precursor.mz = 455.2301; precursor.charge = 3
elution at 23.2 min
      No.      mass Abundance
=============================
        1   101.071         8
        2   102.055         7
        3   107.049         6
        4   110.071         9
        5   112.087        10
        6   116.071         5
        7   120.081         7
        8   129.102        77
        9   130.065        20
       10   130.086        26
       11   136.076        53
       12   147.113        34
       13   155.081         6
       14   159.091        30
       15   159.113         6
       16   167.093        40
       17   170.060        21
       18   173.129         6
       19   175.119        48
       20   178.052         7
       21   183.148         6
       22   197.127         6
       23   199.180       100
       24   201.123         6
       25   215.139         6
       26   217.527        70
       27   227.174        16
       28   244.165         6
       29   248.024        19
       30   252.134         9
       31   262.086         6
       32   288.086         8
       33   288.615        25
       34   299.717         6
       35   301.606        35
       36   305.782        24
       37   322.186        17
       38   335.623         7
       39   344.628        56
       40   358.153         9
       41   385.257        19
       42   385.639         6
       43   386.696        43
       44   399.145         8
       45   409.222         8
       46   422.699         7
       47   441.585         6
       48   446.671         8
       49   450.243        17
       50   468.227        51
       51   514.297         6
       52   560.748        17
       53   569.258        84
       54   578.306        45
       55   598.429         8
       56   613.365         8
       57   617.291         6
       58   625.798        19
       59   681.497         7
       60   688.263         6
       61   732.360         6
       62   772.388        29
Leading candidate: IISDYH(cam)QQFR
Probability: 0.90
Close rivals: none
Modified residues: carbamidomethylation on H6
Chemical formula: C61H90N18O18
Calculated mass: 1362.6680 Da
Precursor mass error: +0.3 ppm
Explained intensity: 47%
Protein: Apolipoprotein B-100 (APOB, P04114)
Position in protein: 4487-4496
Order not fixed by the main ion series: S3-D4
Interpreted peaks:
y1: 175.119
y2: 322.186
y3: 450.243
y4: 578.306
y5: 772.388
y5++: 386.696
y6++: 468.227
y8++: 569.258
y9++: 625.798
b2: 227.174
y8-NH3++: 560.748
y9-NH3++: 617.291
a2: 199.180
internal IS-CO: 173.129
internal IS: 201.123
internal YH(cam): 358.153
imm Q: 101.071
imm H: 110.071
imm R-NH3: 112.087
imm F: 120.081
imm Y: 136.076

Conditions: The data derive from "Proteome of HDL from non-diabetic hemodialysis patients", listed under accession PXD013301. Material from Homo sapiens was analysed. The study characterises the protein composition of HDL particles isolated from plasma of non-diabetic hemodialysis patients and compares it with HDL from healthy potential kidney donors. Label-free quantification identifies HDL proteins that are more or less abundant in hemodialysis patients. Sample details: material: HDL from plasma; clinical group: healthy control (potential kidney donor). Digestion enzyme: trypsin. MS instrument: Q Exactive.